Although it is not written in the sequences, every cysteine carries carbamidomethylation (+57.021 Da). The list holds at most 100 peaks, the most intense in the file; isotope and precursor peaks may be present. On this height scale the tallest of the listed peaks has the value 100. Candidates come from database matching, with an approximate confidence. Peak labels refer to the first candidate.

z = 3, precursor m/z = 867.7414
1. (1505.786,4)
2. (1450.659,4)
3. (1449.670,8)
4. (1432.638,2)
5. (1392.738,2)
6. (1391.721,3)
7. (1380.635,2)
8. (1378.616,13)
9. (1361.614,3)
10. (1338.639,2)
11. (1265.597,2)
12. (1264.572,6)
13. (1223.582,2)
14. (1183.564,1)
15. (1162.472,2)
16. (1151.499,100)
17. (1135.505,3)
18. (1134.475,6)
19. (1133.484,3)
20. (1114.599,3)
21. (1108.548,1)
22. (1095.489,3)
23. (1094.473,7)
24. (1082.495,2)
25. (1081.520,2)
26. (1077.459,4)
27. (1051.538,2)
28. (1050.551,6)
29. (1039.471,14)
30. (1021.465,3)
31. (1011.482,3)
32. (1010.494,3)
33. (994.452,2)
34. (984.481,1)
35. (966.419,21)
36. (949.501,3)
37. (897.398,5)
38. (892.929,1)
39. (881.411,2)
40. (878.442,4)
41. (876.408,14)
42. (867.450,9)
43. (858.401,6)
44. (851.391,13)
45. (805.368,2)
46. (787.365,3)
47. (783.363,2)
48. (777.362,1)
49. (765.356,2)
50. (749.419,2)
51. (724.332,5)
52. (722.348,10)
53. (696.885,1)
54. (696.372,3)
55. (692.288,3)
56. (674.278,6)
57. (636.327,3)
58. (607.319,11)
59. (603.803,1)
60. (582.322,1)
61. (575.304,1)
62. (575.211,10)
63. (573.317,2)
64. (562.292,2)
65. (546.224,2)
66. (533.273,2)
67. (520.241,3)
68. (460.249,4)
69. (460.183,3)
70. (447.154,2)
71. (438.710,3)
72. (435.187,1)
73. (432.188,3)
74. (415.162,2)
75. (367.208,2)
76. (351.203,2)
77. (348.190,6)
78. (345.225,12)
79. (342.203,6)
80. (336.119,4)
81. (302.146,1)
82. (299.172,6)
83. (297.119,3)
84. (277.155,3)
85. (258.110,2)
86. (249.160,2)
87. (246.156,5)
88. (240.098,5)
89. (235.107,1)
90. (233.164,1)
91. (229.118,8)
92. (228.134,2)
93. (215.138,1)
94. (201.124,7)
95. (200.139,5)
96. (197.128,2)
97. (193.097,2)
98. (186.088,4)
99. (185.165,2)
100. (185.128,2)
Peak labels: y2 246.156; y3 345.225; y4 460.249; y5 607.319; y6 722.348; y7 851.391; y8 966.419; y9 1094.473; y10 1151.499; y11 1264.572; y12 1378.616; y13 1449.670; b2 258.110; b6 692.288; b7 805.368; b8 876.408; b9 1039.471; b11 1223.582; y9-NH3 1077.459; y10-H2O 1133.484; y10-NH3 1134.475; y12-NH3 1361.614; y13-NH3 1432.638; b2-H2O 240.098; b3-H2O 297.119; b4-H2O 460.183; b5-H2O 575.211; b6-H2O 674.278; b7-H2O 787.365; b8-H2O 858.401; b9-H2O 1021.465; a9 1011.482; internal IA 185.128; internal QG 186.088; internal NI-CO 200.139; internal NI 228.134; internal AY 235.107; internal YL-CO 249.160; internal YL 277.155; internal LAN 299.172; internal GYD 336.119; internal IAY 348.190; internal GYDV 435.187
Top candidate: EQGYDVIAYLANIGQDEDFDVAR, probability 0.99
Elemental formula: C114H169N29O41
Calculated monoisotopic mass: 2600.2031 Da
Mass error: -0.3 ppm
Matched intensity: 70%
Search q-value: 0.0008
Organism: Danio rerio
Measured neutral mass: 2600.202 Da
Residues whose order the peaks leave open: E1-Q2, G3-V6, A22-R23

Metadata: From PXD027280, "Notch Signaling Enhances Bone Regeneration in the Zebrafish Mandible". Sampled organism(s): Danio rerio. Recorded for this sample: material: regenerating mandible tissue. The peptides come from proteins digested with trypsin. The data come from Q Exactive HF. Fragment m/z values are singly charged equivalents where a charge could be assigned, and as recorded otherwise.